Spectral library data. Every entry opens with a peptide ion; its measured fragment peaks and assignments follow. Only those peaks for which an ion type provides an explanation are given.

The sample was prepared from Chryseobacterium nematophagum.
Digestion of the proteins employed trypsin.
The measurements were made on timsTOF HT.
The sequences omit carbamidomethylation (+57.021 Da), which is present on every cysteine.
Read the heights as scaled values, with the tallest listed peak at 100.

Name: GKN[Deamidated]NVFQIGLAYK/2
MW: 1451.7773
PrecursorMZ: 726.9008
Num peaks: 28
301.151 2 b(3)
310.177 2 y(2)
381.212 2 y(3)
415.195 1 b(4)
486.267 1 a(5)
494.298 2 y(4)
514.263 4 b(5)
551.320 8 y(5)
633.339 1 a(6)
661.331 2 b(6)
664.403 6 y(6)
698.389 2 y(12) 2+
717.892 2 prec-H2O 2+
718.391 4 prec-NH3 2+
775.435 1 y(7)-NH3
789.388 2 b(7)
792.463 6 y(7)
902.471 2 b(8)
939.531 18 y(8)
959.503 1 b(9)
1038.603 4 y(9)
1115.622 1 a(11)
1143.613 5 b(11)
1152.641 4 y(10)
1267.669 15 y(11)
1306.683 2 b(12)
1395.767 3 y(12)
1452.788 100 prec
Est. probability: 99%